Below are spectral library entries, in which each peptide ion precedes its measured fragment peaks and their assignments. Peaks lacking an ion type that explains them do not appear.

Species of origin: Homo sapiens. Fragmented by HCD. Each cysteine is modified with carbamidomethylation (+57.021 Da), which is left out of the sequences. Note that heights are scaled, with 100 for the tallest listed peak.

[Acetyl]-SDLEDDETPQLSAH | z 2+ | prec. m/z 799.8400
110.071: 2.1 "imm H", 156.077: 25.7 "y1", 201.123: 12.4 "int(LS)", 226.119: 16.7 "int(PQ)"
227.067: 22.2 "b2-H2O", 227.114: 9.1 "y2", 229.118: 4.5 "int(DL)", 243.135: 10.7 "int(LE)"
245.077: 11.4 "b2", 314.146: 32.6 "y3", 330.167: 34.4 "a3", 339.204: 5.8 "int(PQL)"
340.150: 5.8 "b3-H2O", 358.162: 71.2 "b3", 360.106: 4.2 "int(EDD)", 427.232: 21.3 "y4"
469.193: 4.7 "b4-H2O", 473.186: 5.0 "int(DLED)", 487.206: 21.1 "b4", 497.274: 5.3 "int(PQLSA)"
538.272: 2.7 "y5-NH3", 652.342: 100.0 "y6", 699.250: 4.2 "b6-H2O", 717.253: 3.4 "b6"
753.386: 22.0 "y7", 864.418: 5.7 "y8-H2O", 882.425: 10.2 "y8", 979.444: 3.6 "y9-H2O"
997.457: 14.9 "y9", 1094.483: 3.6 "y10-H2O", 1095.485: 3.7 "y10-H2O 13C", 1112.480: 29.6 "y10"
1223.515: 8.8 "y11-H2O", 1241.539: 12.3 "y11"
P(correct): 0.90